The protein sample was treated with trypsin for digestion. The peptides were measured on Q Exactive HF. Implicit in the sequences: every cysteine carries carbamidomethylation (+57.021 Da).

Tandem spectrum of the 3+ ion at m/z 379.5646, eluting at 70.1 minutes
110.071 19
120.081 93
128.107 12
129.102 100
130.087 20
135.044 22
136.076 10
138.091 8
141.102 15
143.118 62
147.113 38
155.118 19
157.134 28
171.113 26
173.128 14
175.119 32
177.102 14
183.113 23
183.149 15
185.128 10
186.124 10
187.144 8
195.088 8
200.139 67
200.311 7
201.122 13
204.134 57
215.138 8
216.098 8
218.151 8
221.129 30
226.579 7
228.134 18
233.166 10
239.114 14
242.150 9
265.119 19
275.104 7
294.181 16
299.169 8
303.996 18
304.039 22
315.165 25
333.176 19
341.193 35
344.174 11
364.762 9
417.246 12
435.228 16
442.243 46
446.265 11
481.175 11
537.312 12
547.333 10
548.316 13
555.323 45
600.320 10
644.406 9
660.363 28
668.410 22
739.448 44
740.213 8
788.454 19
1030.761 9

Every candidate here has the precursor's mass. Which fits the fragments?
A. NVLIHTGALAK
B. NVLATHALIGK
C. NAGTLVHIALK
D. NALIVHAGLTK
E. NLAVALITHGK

E. Number of matched b and y ions: 2 for A, 3 for B, 1 for C, 2 for D and 9 for E.

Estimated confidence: very high, 99%
Ion assignments: 110.071 -> imm(H); 129.102 -> y1-H2O; 130.087 -> y1-NH3; 147.113 -> y1; 186.124 -> y2-H2O; 200.139 -> a2; 204.134 -> y2; 228.134 -> b2; 242.150 -> AVA internal; 299.169 -> b3; 341.193 -> y3; 442.243 -> y4; 537.312 -> y5-H2O; 555.323 -> y5; 668.410 -> y6; 739.448 -> y7